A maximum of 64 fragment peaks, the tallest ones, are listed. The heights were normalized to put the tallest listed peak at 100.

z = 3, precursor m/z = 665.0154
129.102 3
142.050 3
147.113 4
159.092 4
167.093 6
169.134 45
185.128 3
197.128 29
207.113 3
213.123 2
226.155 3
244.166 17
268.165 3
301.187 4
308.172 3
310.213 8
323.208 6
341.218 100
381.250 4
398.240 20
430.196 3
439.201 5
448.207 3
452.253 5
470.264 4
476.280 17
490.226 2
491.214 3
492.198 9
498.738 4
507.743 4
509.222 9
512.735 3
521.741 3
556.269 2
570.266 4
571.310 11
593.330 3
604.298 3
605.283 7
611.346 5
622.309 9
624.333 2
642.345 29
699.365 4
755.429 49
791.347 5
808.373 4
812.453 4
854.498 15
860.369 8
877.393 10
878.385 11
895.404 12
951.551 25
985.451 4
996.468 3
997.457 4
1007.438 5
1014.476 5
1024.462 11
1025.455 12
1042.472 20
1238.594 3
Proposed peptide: QWH[+57.0215]LEGSFPVLATEPPK
P(correct): 50%
Not ruled out: [+57.0215]-QWHLEGSFPVLATEPPK (confidence 20%)
Precursor neutral mass: 1992.024 Da
Fragment annotation under the best match: [(129.10, "y1-18"), (147.11, "y1"), (159.09, "imm. W"), (169.13, "int. PV-28"), (185.13, "int. LA"), (197.13, "int. PV"), (226.16, "y2-18"), (244.17, "y2"), (308.17, "int. H[+57.0215]L"), (310.21, "int. PVL"), (323.21, "y3-18"), (341.22, "y3"), (381.25, "int. PVLA"), (439.20, "b7-18^2"), (448.21, "b7^2"), (452.25, "y4-18"), (470.26, "y4"), (476.28, "y9^2"), (491.21, "b3-18"), (492.20, "b3-17"), (509.22, "b3"), (512.74, "b8-18^2"), (521.74, "b8^2"), (570.27, "b9^2"), (571.31, "y5"), (593.33, "y11^2"), (604.30, "b4-18"), (605.28, "b4-17"), (622.31, "b4"), (624.33, "y6-18"), (642.35, "y6"), (755.43, "y7"), (791.35, "b6-17"), (808.37, "b6"), (854.50, "y8"), (877.39, "b7-18"), (878.39, "b7-17"), (895.40, "b7"), (951.55, "y9"), (1014.48, "a8"), (1024.46, "b8-18"), (1025.46, "b8-17"), (1042.47, "b8"), (1238.59, "b10")]

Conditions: Source organism: Homo sapiens. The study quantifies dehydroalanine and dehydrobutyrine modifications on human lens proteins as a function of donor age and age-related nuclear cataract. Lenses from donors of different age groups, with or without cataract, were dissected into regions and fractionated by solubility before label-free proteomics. Recorded for this sample: material: lens fiber cells; extract: urea-insoluble fraction; lens region: inner nucleus. The digesting enzyme was trypsin. Acquired on Q Exactive with HCD.